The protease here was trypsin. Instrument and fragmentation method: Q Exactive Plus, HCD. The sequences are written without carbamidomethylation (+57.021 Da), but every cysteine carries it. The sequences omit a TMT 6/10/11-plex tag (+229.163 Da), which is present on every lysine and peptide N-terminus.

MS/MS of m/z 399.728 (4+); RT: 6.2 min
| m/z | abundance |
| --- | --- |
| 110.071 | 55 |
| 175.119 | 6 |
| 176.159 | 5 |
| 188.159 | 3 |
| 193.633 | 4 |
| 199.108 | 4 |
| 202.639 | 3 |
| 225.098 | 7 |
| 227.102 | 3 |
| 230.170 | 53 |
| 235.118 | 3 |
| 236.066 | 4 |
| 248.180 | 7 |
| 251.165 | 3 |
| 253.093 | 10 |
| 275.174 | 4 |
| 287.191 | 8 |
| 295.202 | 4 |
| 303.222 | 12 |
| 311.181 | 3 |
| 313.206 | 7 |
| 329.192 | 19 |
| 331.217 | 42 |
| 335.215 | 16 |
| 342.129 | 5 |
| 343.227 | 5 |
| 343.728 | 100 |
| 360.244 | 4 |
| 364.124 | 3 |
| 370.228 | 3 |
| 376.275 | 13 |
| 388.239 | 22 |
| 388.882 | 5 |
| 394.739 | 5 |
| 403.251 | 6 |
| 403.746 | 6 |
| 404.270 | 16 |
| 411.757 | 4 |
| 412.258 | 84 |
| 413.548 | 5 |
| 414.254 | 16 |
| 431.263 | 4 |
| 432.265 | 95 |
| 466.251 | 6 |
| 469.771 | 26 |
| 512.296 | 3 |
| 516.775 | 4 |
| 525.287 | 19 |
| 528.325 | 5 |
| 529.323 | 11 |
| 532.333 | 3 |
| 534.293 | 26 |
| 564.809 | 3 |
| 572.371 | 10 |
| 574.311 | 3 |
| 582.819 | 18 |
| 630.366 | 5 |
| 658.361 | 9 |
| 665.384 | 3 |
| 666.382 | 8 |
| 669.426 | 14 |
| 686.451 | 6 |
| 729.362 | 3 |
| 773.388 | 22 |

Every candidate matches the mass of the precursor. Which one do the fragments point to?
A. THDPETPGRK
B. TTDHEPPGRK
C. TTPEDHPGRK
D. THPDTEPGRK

Final answer: C, TTPEDHPGRK. Per candidate, the matched b and y ions number 6 for A, 8 for B, 15 for C and 6 for D.

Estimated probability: 99%
Peak annotations: 376.275 [y1], 295.202 [y3^2], 686.451 [y4], 343.728 [y4^2], 412.258 [y5^2], 275.174 [y5^3], 469.771 [y6^2], 534.293 [y7^2], 582.819 [y8^2], 388.882 [y8^3], 331.217 [b1], 432.265 [b2], 529.323 [b3], 658.361 [b4], 773.388 [b5], 572.371 [y3-17], 669.426 [y4-17], 335.215 [y4-17^2], 403.746 [y5-17^2], 525.287 [y7-18^2], 574.311 [y8-17^2], 414.254 [b2-18], 303.222 [a1], 404.270 [a2], 630.366 [a4], 199.108 [internal TP], 225.098 [internal DH-28], 227.102 [internal PE], 235.118 [internal HP], 253.093 [internal DH], 311.181 [internal PGR], 342.129 [internal PED], 110.071 [H immonium], 230.170 [cleaved tag]